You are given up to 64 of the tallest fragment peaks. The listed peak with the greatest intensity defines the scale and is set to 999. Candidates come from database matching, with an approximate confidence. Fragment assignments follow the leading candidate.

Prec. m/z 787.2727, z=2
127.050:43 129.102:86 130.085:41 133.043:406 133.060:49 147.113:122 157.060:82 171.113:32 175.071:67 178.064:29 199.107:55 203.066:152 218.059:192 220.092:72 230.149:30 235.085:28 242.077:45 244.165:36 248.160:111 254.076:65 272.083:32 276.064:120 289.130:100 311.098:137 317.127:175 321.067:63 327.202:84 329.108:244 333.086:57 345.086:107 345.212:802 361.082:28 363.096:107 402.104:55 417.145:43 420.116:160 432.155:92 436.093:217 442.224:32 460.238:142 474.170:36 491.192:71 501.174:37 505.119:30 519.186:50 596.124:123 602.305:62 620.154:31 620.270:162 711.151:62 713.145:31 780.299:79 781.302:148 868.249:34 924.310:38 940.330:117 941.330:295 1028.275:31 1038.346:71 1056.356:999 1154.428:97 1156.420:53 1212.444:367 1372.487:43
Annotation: 129.10 -> y1-H2O, 130.09 -> y1-NH3, 133.04 -> imm. C(cam), 147.11 -> y1, 175.07 -> a2, 203.07 -> b2, 230.15 -> y2-H2O, 248.16 -> y2, 317.13 -> internal C(cam)GV, 327.20 -> y3-H2O, 333.09 -> internal DC(cam)G, 345.09 -> b3-H2O, 345.21 -> y3, 363.10 -> b3, 402.10 -> b4-H2O, 420.12 -> b4, 432.16 -> internal DC(cam)GV, 436.09 -> internal DC(cam)C(cam), 442.22 -> y4-H2O, 460.24 -> y4, 491.19 -> a5, 501.17 -> b5-H2O, 519.19 -> b5, 596.12 -> internal DC(cam)C(cam)C(cam), 620.27 -> y5, 780.30 -> y6, 940.33 -> y7, 1154.43 -> y9
Call: SDC(cam)GVDC(cam)C(cam)C(cam)DPTK (99%)
Mods: carbamidomethylation on C3, carbamidomethylation on C7, carbamidomethylation on C8 and carbamidomethylation on C9; Molecular formula: C57H92N18O26S4; Share of listed intensity explained: 50%; Backbone bonds with an ion: 11 of 12; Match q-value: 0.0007; Observed mass: 1572.531 Da; Order not fixed by the main ion series: S1-D2

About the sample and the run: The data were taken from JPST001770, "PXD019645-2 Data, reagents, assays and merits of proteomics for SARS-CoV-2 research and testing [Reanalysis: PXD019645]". The study provides deep-scale proteomes of cell lines used in SARS-CoV-2 research (Calu-3, Caco-2, ACE2-transfected A549 and Vero E6) and follows proteome changes in Vero E6 cells on viral infection. It also builds spectral libraries for DIA and PRM assays of SARS-CoV-2 proteins. The peptides result from digestion with trypsin. Instrument = Orbitrap Fusion Lumos.